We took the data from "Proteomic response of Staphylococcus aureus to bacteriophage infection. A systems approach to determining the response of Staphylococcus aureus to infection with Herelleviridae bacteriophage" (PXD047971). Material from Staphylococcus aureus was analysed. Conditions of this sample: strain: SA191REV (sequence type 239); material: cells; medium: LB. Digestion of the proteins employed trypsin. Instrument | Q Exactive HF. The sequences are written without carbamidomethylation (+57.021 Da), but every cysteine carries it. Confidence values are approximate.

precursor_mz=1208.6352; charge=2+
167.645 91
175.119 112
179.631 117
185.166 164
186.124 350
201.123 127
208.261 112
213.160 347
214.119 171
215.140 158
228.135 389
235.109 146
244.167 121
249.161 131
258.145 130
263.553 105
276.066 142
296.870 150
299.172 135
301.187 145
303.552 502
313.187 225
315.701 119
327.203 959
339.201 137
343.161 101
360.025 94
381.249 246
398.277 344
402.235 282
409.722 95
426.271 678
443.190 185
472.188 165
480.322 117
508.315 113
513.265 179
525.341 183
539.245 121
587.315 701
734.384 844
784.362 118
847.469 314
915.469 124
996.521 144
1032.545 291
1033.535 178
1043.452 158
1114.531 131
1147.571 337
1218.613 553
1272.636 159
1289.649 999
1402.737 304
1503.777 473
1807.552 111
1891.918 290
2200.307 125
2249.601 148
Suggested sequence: VLNVVCDLTIAADNAIFGQTGPK
Probability correct: 99%
Elemental formula: C106H174N28O34S
Calculated mass: 2415.2468 Da
Error: +3.7 ppm
Backbone bonds with an ion: 16 of 22
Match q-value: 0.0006
Protein: 1,4-dihydroxy-2-naphthoyl-CoA synthase (menB, Q99V48)
Position in protein: 124-146
Precursor neutral mass: 2415.256 Da
Peptide ends: one end was not made by the enzyme
Order not fixed by the main ion series: V1-L2, C6-L8, N14-A15, G18-Q19, P22-K23
Interpreted peaks: a2+ at 185.17, internal NV-CO at 186.12, b2+ at 213.16, internal NV at 214.12, internal LT at 215.14, internal LN at 228.14, y2+ at 244.17, internal CD at 276.07, internal NAI at 299.17, y3+ at 301.19, internal NVV at 313.19, b3+ at 327.20, a4+ at 398.28, y4+ at 402.24, b4+ at 426.27, b5-NH3+ at 508.32, y5-NH3+ at 513.27, b5+ at 525.34, y6+ at 587.32, y7+ at 734.38, y8+ at 847.47, b9-H2O+ at 996.52, y10+ at 1032.55, y11+ at 1147.57, y12+ at 1218.61, y13+ at 1289.65, y14+ at 1402.74, y15+ at 1503.78, y18+ at 1891.92